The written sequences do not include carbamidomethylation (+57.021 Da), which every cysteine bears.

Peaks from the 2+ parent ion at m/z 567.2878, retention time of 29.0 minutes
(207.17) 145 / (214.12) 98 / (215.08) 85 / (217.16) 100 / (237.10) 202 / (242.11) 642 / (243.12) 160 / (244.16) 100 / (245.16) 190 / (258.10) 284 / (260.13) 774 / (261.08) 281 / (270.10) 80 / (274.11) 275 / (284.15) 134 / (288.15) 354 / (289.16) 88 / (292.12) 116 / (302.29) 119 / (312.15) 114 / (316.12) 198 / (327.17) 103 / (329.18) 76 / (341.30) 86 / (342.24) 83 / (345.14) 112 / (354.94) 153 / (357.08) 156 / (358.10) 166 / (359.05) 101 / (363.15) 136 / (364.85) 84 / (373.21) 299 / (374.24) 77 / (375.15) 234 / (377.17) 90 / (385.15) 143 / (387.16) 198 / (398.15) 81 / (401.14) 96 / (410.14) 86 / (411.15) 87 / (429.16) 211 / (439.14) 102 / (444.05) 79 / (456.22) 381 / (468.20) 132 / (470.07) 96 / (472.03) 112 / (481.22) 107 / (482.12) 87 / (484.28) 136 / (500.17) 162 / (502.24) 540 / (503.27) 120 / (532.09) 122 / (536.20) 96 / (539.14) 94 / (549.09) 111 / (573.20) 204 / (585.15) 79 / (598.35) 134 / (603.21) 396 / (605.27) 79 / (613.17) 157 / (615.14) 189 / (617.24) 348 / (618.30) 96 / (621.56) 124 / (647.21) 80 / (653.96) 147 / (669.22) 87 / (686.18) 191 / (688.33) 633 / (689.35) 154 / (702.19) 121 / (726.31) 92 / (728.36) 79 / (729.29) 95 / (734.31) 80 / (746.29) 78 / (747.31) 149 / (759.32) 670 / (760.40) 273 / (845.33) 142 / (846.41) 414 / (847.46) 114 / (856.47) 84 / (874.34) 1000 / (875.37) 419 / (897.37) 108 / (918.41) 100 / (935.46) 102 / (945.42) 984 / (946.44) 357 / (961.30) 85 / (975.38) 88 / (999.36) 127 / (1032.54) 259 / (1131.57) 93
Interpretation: TSADAADEIIK
Match confidence: 0.99
Modifications: none
Theoretical neutral mass: 1132.5612 Da
Share of listed intensity explained: 41%
Bonds covered: 8 of 10
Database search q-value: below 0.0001
Protein match: Peptidoglycan-N-acetylmuramic acid deacetylase PdaC (pdaC, O34798)
Position in protein: 432-442
Species: Bacillus subtilis
Interpreted peaks:
260.13  y(2)
373.21  y(3)
502.24  y(4)
617.24  y(5)
688.33  y(6)
759.32  y(7)
945.42  y(9)
1032.54  y(10)
375.15  b(4)
484.28  y(4)-H2O
357.08  b(4)-H2O
242.11  y(2)-H2O or b(3)-H2O
874.34  y(8) or b(9)
374.24  y(3) isotope
503.27  y(4) isotope
618.30  y(5) isotope
689.35  y(6) isotope
760.40  y(7) isotope
946.44  y(9) isotope

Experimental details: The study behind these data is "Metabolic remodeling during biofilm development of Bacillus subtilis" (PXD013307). Organism of origin: Bacillus subtilis subsp. subtilis NCIB 3610 = ATCC 6051 = DSM 10. Sample details: strain: NCIB 3610; material: pellicle biofilm cells; time: 28 h. Protein digestion was performed with trypsin. The technique used to fragment the peptides was HCD. Expect fragment mass errors of up to 0.5 m/z.